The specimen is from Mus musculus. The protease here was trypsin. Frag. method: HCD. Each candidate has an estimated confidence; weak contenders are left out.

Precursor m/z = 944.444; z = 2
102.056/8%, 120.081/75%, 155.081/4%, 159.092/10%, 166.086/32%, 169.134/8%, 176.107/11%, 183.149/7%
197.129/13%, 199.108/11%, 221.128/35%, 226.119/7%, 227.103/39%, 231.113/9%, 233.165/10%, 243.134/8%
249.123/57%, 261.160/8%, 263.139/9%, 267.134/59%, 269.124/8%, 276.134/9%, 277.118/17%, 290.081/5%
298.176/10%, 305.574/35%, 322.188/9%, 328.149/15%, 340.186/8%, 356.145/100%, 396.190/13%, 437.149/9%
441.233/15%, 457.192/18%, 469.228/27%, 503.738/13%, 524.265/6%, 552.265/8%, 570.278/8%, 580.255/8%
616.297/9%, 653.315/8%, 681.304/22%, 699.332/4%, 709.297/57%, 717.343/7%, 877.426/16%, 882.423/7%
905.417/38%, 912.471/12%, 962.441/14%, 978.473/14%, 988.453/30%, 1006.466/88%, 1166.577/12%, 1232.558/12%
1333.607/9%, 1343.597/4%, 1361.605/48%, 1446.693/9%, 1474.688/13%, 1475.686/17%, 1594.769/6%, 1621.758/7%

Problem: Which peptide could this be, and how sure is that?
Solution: ERYMEPVTPEEIFTF
Est. probability: 99%

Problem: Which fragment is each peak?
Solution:
ion	m/z
a1	102.056
imm. F	120.081
y1	166.086
int(PV-28)	169.134
int(PV)	197.129
int(TP)	199.108
int(EP)	227.103
int(IF-28)	233.165
int(EI)	243.134
y2-18	249.123
int(IF)	261.160
y2	267.134
b2-17	269.124
int(PVT)	298.176
int(TPE)	328.149
int(PEE)	356.145
y3-18	396.190
int(TPEE)	457.192
int(PEEI)	469.228
b8^2	503.738
b9^2	552.265
b4	580.255
int(PEEIF)	616.297
int(PVTPEE)	653.315
b11^2	681.304
b5	709.297
int(PEEIFT)	717.343
a7	877.426
y7	882.423
b7	905.417
a8	978.473
b8-18	988.453
b8	1006.466
b10	1232.558
a11	1333.607
b11-18	1343.597
b11	1361.605
a12	1446.693
b12	1474.688
b12 iso1	1475.686
b13	1621.758

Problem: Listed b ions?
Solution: b4, b5, b7, b8, b9, b10, b11, b12 and b13.

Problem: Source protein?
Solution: Sushi repeat-containing protein SRPX2 (Srpx2, Q8R054), residues 432 to 446.

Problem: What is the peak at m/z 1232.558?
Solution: For m/z 1232.558, the assignment is b10: the first 10 residues (ERYMEPVTPE), charge 1+.